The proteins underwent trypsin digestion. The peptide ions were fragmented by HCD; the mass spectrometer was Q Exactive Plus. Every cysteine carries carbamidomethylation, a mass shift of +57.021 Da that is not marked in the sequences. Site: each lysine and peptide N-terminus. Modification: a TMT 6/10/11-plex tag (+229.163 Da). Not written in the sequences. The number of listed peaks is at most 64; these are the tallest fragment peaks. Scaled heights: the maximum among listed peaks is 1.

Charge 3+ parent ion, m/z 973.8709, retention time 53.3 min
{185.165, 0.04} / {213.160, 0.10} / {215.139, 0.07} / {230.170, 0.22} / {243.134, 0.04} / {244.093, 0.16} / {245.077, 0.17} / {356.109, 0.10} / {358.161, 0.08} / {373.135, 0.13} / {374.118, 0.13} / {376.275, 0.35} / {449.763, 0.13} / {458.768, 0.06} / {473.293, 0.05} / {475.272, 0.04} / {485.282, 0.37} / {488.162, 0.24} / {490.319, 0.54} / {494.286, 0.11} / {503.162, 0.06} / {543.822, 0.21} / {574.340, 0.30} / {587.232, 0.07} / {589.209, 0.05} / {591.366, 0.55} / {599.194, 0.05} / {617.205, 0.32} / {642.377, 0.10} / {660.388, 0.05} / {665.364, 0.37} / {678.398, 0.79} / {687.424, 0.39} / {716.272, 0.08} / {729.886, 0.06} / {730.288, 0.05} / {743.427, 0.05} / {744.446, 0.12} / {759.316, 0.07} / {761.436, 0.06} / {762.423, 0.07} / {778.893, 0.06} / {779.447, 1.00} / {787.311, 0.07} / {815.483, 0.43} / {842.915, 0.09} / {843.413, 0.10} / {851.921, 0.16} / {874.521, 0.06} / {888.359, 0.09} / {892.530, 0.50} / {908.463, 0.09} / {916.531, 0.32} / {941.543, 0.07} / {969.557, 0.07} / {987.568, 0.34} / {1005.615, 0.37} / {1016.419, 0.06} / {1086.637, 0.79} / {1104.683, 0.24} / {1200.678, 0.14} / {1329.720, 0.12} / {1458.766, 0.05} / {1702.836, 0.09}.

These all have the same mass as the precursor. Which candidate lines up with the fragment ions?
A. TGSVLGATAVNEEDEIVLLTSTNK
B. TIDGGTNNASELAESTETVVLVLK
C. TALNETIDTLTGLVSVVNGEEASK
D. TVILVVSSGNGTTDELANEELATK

Final answer: A, TGSVLGATAVNEEDEIVLLTSTNK. b and y ions matched to peaks: 20 for A, 1 for B, 1 for C and 1 for D.

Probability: 99%
Ions assigned:
185.165 internal VL-CO
213.160 internal VL
215.139 internal LT
230.170 cleaved tag
243.134 internal EI
244.093 internal NE
245.077 internal ED
356.109 internal EED-H2O
358.161 internal DEI
373.135 internal NEE
374.118 internal EED
376.275 y1
473.293 y2-NH3
475.272 b3
488.162 internal NEED
490.319 y2
503.162 internal EEDE
574.340 b4
591.366 y3
660.388 y4-H2O
678.398 y4
687.424 b5
744.446 b6
761.436 y5-H2O
762.423 y5-NH3
779.447 y5
815.483 b7
874.521 y6-H2O
892.530 y6
916.531 b8
969.557 b9-H2O
987.568 b9
1005.615 y7
1086.637 b10
1104.683 y8
1200.678 b11
1329.720 b12
1458.766 b13
1702.836 b15